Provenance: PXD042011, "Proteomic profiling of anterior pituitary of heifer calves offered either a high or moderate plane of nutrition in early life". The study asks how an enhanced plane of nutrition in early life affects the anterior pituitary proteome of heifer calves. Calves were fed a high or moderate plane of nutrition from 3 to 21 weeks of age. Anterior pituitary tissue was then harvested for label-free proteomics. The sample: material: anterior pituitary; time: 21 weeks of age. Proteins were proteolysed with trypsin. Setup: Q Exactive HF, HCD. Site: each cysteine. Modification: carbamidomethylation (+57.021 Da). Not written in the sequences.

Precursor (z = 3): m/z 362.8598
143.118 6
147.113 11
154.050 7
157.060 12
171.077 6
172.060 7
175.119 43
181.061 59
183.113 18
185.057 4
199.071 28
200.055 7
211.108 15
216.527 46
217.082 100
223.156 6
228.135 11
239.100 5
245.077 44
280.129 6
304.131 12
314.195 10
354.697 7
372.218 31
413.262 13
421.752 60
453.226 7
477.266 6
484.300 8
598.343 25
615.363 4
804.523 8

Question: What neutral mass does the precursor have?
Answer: Take the m/z, subtract 1.00728, multiply what remains by 3, and you get 1085.558 Da.

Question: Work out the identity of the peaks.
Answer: 175.119 -> y1, 217.082 -> a2, 228.135 -> internal VQ, 245.077 -> b2, 314.195 -> y2-NH3, 372.218 -> y6++, 413.262 -> y3-NH3, 421.752 -> y7++, 477.266 -> y8-H2O++, 484.300 -> y4-NH3, 598.343 -> y5-NH3, 615.363 -> y5

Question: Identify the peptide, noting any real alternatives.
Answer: DEVQNAVRR
Posterior probability: 99%

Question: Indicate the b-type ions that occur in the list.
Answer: b2.

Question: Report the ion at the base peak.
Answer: The ion observed at m/z 217.082 is a2. It represents the first 2 residues (DE), charge 1+, minus CO.